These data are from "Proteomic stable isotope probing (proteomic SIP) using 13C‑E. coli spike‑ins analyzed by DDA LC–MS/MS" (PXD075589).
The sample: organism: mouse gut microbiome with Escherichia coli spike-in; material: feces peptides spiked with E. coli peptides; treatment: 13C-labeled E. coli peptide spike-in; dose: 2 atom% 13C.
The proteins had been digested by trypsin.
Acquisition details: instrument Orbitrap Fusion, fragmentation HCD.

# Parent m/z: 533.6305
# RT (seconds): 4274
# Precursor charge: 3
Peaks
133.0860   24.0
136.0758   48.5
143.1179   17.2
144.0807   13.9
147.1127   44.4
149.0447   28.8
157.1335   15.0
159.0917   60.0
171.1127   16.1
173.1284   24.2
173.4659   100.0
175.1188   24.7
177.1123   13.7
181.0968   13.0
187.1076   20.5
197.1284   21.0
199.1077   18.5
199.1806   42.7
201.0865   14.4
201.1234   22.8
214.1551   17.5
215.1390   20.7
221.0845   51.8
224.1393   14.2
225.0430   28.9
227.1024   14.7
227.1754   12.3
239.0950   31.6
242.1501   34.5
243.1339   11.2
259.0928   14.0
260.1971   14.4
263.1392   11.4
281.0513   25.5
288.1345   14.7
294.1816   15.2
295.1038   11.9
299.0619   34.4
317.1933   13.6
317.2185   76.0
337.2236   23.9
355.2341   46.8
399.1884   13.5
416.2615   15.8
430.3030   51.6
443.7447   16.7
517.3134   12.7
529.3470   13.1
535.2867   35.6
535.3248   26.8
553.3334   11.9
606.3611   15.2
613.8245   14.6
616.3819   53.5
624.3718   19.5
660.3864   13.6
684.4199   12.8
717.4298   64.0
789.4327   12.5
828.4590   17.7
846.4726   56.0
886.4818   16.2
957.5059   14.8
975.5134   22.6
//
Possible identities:
  QILPTAEETWLGLK: very high
PTMs: none
Molecular formula: C74H119N17O22
Matched intensity: 53%
Bond coverage: 11 of 13
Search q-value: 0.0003
Precursor neutral mass: 1597.870 Da
Peaks accounted for:
- y1, 147.1127
- y2, 260.1971
- y3, 317.2185
- y4, 430.3030
- y5, 616.3819
- y6, 717.4298
- y7, 846.4726
- y8, 975.5134
- b2, 242.1501
- b3, 355.2341
- b5, 553.3334
- b6, 624.3718
- y7-H2O, 828.4590
- y8-H2O, 957.5059
- y11-H2O++, 613.8245
- b2-H2O, 224.1393
- b3-H2O, 337.2236
- b5-H2O, 535.3248
- b6-H2O, 606.3611
- a2, 214.1551
- internal LG-CO, 143.1179
- internal LG, 171.1127
- internal PT-H2O, 181.0968
- internal PT, 199.1077
- internal IL-CO, 199.1806
- internal AE, 201.0865
- internal IL, 227.1754
- internal EE, 259.0928
- internal TW, 288.1345
- internal PTAE, 399.1884
- imm(W), 159.0917